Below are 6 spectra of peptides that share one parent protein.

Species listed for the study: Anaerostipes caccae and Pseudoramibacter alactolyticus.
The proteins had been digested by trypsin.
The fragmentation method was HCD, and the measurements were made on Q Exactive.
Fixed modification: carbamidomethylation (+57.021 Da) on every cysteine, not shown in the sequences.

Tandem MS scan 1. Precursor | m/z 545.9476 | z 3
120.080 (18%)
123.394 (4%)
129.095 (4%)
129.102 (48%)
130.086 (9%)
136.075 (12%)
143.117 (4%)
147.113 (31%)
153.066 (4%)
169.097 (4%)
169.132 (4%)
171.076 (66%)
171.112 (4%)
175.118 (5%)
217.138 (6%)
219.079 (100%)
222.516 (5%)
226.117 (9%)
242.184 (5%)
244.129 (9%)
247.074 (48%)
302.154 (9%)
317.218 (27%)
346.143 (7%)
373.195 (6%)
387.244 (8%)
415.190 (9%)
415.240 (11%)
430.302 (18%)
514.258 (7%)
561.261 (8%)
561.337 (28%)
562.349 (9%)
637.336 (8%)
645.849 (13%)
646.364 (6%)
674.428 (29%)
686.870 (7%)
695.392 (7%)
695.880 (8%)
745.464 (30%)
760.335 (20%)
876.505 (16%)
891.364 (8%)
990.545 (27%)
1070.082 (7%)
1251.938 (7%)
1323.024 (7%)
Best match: DMVGDKNMALMLGIK
Est. probability: 99%
What each peak is: 129.10 [y1-H2O+] | 130.09 [y1-NH3+] | 143.12 [int. LG-CO] | 147.11 [y1+] | 171.11 [int. LG] | 219.08 [a2+] | 242.18 [y2-H2O+] | 244.13 [int. DK] | 247.07 [b2+] | 302.15 [int. MLG] | 317.22 [y3+] | 346.14 [b3+] | 415.19 [int. GDKN] | 415.24 [int. LMLG] | 430.30 [y4+] | 561.34 [y5+] | 637.34 [y12-NH3++] | 645.85 [y12++] | 674.43 [y6+] | 686.87 [y13-NH3++] | 745.46 [y7+] | 760.34 [b7+] | 876.51 [y8+] | 891.36 [b8+] | 990.55 [y9+]

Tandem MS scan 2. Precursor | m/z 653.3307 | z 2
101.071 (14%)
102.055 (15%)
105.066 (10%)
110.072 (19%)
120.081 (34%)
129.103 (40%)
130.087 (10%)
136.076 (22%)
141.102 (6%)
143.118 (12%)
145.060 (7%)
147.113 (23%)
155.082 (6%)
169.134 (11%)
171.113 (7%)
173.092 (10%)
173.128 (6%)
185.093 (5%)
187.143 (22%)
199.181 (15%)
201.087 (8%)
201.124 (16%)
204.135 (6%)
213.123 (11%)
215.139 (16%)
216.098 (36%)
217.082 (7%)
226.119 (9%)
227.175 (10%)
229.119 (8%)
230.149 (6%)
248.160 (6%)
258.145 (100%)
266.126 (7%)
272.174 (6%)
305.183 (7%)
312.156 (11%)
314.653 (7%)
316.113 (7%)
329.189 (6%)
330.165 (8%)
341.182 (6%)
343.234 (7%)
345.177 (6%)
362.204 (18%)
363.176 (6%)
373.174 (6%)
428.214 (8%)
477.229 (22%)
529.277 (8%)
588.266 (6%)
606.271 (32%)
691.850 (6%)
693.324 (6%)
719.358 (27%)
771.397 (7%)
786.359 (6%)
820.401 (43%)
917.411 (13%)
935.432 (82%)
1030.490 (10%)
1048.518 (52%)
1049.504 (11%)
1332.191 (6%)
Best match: SGLLDTIEDNTK
Est. probability: 99%
What each peak is: 102.06 [imm(E)] | 129.10 [y1-H2O+] | 130.09 [y1-NH3+] | 143.12 [int. GL-CO] | 145.06 [b2+] | 147.11 [y1+] | 171.11 [int. GL] | 187.14 [int. TI-CO] | 199.18 [int. LL-CO] | 201.12 [int. LD-CO] | 215.14 [int. TI] | 216.10 [int. NT] | 217.08 [int. DT] | 227.18 [int. LL] | 229.12 [int. LD] | 230.15 [a3+] | 248.16 [y2+] | 258.15 [b3+] | 312.16 [int. LDT-H2O] | 330.17 [int. LDT] | 345.18 [y3-NH3+] | 362.20 [y3+] | 477.23 [y4+] | 588.27 [y5-H2O+] | 606.27 [y5+] | 719.36 [y6+] | 820.40 [y7+] | 935.43 [y8+] | 1048.52 [y9+]

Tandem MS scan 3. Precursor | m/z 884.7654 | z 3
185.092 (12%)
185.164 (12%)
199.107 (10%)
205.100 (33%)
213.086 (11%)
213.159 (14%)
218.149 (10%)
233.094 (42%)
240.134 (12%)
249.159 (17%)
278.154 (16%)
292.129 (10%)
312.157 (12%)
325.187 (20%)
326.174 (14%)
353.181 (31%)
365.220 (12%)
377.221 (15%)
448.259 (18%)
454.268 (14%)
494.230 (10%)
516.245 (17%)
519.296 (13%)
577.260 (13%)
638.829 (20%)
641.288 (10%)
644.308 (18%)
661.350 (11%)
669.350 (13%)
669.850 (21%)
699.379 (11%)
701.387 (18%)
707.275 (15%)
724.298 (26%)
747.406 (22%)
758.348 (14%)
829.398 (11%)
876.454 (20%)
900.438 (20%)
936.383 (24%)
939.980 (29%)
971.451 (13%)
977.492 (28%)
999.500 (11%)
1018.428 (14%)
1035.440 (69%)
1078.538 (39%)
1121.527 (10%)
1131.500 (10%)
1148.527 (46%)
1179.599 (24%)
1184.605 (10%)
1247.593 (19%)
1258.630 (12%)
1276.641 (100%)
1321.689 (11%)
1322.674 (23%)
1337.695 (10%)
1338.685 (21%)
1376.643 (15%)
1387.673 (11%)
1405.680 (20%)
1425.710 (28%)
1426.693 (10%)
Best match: IYGENM(+15.99)PDVLVEPTTTEEVAAVMK
Est. probability: 99%
What each peak is: 185.09 [int. PD-CO] | 185.16 [int. VL-CO] | 199.11 [int. PT] | 213.09 [int. PD] | 213.16 [int. VL] | 249.16 [a2+] | 278.15 [y2+] | 312.16 [int. PDV] | 377.22 [y3+] | 448.26 [y4+] | 519.30 [y5+] | 577.26 [b5+] | 638.83 [y12++] | 707.28 [b6-NH3+] | 724.30 [b6+] | 747.41 [y7+] | 876.45 [y8+] | 936.38 [b8+] | 971.45 [b9-CH4SO+] | 977.49 [y9+] | 1018.43 [b9-NH3+] | 1035.44 [b9+] | 1078.54 [y10+] | 1131.50 [b10-NH3+] | 1148.53 [b10+] | 1179.60 [y11+] | 1247.59 [b11+] | 1258.63 [y12-H2O+] | 1276.64 [y12+] | 1376.64 [b12+] | 1387.67 [y13-H2O+] | 1405.68 [y13+]

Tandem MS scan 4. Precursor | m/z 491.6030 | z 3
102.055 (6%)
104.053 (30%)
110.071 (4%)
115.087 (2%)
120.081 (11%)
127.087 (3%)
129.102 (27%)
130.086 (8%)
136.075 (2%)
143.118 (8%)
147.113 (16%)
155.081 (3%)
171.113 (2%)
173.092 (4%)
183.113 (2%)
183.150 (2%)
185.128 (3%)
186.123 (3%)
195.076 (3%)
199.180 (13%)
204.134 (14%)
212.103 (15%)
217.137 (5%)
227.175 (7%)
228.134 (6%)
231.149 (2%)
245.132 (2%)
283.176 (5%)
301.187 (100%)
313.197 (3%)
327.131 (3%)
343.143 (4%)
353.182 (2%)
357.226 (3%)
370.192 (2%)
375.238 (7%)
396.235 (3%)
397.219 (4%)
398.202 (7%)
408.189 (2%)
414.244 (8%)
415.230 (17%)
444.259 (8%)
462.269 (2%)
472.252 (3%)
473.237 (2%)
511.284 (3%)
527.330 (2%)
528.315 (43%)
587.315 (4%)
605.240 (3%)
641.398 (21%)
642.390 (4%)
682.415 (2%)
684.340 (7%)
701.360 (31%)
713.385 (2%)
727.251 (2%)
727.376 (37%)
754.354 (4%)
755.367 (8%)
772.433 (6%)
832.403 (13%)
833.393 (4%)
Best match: KVFDPNMILNPGK
Est. probability: 99%
What each peak is: 104.05 [imm(M)] | 120.08 [imm(F)] | 127.09 [int. PG-CO] | 129.10 [y1-H2O+] | 130.09 [y1-NH3+] | 147.11 [y1+] | 155.08 [int. PG] | 186.12 [y2-H2O+] | 199.18 [int. IL-CO] | 204.13 [y2+] | 212.10 [int. PN] | 217.14 [int. MI-CO] | 227.18 [int. IL] | 228.13 [int. LN] | 245.13 [int. MI] | 283.18 [y3-H2O+] | 301.19 [y3+] | 327.13 [int. DPN] | 343.14 [int. PNM] | 357.23 [b3-H2O+] | 375.24 [b3+] | 397.22 [y4-H2O+] | 398.20 [y4-NH3+] | 408.19 [b7-NH3++] | 415.23 [y4+] | 472.25 [b4-H2O+] | 473.24 [b4-NH3+] | 511.28 [y5-NH3+] | 528.32 [y5+] | 587.32 [b5+] | 641.40 [y6+] | 684.34 [b6-NH3+] | 701.36 [b6+] | 772.43 [y7+] | 832.40 [b7+]

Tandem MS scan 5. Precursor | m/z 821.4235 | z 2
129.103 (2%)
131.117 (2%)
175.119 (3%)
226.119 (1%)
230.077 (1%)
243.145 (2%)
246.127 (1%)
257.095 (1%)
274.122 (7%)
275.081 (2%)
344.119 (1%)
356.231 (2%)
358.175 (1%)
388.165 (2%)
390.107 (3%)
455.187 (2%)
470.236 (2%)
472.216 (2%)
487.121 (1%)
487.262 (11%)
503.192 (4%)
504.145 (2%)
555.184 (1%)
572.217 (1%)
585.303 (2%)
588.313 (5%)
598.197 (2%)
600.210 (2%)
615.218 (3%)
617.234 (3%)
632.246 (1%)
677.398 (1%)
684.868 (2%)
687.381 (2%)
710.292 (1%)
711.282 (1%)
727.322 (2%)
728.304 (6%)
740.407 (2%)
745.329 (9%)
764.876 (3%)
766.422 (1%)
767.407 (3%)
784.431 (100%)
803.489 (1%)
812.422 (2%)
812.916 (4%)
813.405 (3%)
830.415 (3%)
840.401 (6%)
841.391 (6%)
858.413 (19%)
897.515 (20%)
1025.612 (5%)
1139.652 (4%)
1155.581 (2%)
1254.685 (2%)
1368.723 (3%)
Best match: ICNDNKIPVTPSGAR
Est. probability: 99%
What each peak is: 175.12 [y1+] | 230.08 [int. ND] | 243.15 [int. NK] | 246.13 [a2+] | 274.12 [b2+] | 275.08 [int. CN] | 344.12 [int. NDN] | 356.23 [int. NKI] | 358.18 [int. DNK] | 388.17 [b3+] | 390.11 [int. CND] | 470.24 [y5-NH3+] | 472.22 [int. NDNK] | 487.26 [y5+] | 503.19 [b4+] | 588.31 [y6+] | 600.21 [b5-NH3+] | 617.23 [b5+] | 684.87 [y13++] | 687.38 [y7+] | 727.32 [b6-H2O+] | 728.30 [b6-NH3+] | 745.33 [b6+] | 764.88 [y14++] | 766.42 [y8-H2O+] | 767.41 [y8-NH3+] | 784.43 [y8+] | 812.42 [precursor-H2O++] | 812.92 [precursor-NH3++] | 830.42 [a7+] | 840.40 [b7-H2O+] | 841.39 [b7-NH3+] | 858.41 [b7+] | 897.52 [y9+] | 1025.61 [y10+] | 1139.65 [y11+] | 1155.58 [b10+] | 1254.69 [y12+] | 1368.72 [y13+]

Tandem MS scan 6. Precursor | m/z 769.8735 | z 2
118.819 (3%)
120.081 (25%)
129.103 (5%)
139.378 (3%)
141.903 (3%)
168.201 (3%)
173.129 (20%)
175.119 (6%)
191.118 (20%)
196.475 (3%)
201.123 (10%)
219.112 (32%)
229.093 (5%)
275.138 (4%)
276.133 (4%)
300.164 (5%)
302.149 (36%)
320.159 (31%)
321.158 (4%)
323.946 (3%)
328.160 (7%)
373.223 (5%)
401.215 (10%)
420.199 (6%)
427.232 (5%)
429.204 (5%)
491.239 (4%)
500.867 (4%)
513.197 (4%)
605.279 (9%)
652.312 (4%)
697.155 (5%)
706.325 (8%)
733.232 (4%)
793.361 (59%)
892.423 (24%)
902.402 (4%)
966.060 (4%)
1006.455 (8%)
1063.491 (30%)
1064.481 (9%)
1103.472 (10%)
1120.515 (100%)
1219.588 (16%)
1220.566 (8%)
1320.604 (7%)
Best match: FATVGGNVSTNAGGMR
Est. probability: 99%
What each peak is: 120.08 [imm(F)] | 173.13 [int. TV-CO] | 175.12 [y1+] | 191.12 [a2+] | 201.12 [int. TV] | 219.11 [b2+] | 229.09 [int. GGN] | 302.15 [b3-H2O+] | 320.16 [b3+] | 328.16 [int. VGGN] | 401.22 [b4-H2O+] | 420.20 [y4+] | 491.24 [y5+] | 605.28 [y6+] | 652.31 [y14-NH3++] | 706.33 [y7+] | 793.36 [y8+] | 892.42 [y9+] | 1006.46 [y10+] | 1063.49 [y11+] | 1103.47 [y12-NH3+] | 1120.52 [y12+] | 1219.59 [y13+]

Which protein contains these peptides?
Putative glycolate oxidase, subunit GlcD (HMP0721_1530, E6MHP5, Pseudoramibacter alactolyticus).

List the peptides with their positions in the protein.
IYGENMPDVLVEPTTTEEVAAVMK (42-65), ICNDNKIPVTPSGAR (66-80), FATVGGNVSTNAGGMR (144-159), SGLLDTIEDNTK (337-348), DMVGDKNMALMLGIK (443-457), KVFDPNMILNPGK (458-470).

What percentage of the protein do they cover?
Out of 478 residues, 95; that is 20%.